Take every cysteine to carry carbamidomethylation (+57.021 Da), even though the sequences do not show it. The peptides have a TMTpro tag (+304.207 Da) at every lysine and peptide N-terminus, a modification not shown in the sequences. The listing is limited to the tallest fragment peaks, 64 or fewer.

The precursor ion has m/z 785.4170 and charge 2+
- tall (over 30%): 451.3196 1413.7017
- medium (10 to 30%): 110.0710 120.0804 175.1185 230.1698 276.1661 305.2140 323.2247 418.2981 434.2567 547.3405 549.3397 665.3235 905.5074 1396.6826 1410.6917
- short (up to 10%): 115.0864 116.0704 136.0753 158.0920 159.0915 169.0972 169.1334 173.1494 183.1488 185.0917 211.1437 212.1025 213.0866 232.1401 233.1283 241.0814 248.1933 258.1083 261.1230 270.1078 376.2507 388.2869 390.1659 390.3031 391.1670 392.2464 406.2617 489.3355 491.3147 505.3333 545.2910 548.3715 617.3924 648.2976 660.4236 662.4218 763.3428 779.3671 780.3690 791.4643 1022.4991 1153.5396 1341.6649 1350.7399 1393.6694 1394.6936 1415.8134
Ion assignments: 175.12 [y1]; 276.17 [y2]; 665.32 [y5]; 779.37 [y6]; 418.30 [b1]; 549.34 [b2]; 662.42 [b3]; 791.46 [b4]; 905.51 [b5]; 158.09 [y1-NH3]; 648.30 [y5-NH3]; 390.30 [a1]; 390.17 [PYE internal]; 136.08 [immonium Y]; 305.21 [intact tag]
Peptide matches:
#1 LMIENPYETR (near certain)
Monoisotopic mass: 1568.8193 Da; Precursor mass error: +0.1 ppm; Source protein: Protein unc-119 homolog B (Unc119b, Q8C4B4); Protein positions: 217-226; Species: Mus musculus; Neutral mass: 1568.819 Da; Residues the ladder does not order: P6-E8

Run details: This one is from Mus musculus. Protein digestion was performed with trypsin. The mass spectrometer used for acquisition was Orbitrap Fusion Lumos.